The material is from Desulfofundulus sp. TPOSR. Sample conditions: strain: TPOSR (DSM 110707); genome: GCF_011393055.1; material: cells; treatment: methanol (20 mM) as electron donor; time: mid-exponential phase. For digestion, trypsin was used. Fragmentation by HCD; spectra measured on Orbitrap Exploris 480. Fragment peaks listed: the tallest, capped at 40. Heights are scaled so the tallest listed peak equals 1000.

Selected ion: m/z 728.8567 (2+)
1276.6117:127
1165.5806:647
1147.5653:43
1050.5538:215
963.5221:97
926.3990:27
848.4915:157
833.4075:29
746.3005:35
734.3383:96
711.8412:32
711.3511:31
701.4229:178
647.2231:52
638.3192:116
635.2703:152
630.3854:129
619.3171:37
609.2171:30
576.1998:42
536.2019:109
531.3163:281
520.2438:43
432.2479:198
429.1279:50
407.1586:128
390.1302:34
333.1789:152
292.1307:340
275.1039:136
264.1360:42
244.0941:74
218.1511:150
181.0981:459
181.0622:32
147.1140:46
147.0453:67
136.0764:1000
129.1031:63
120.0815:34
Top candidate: YQDSDFAVVVDAK - high
Mass error: +7.3 ppm
Backbone bonds with an ion: 11 of 12
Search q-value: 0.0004
Observed mass: 1455.699 Da
Order taken from the database: Y1-Q2
Assigned peaks: 120.0815 is imm(F); 129.1031 is y1-H2O; 136.0764 is imm(Y); 147.1140 is y1; 218.1511 is y2; 244.0941 is internal QD; 264.1360 is a2; 275.1039 is b2-NH3; 292.1307 is b2; 333.1789 is y3; 390.1302 is b3-NH3; 407.1586 is b3; 432.2479 is y4; 531.3163 is y5; 609.2171 is b5; 630.3854 is y6; 638.3192 is y12-H2O 2+; 701.4229 is y7; 848.4915 is y8; 926.3990 is b8; 963.5221 is y9; 1050.5538 is y10; 1147.5653 is y11-H2O; 1165.5806 is y11; 1276.6117 is y12-NH3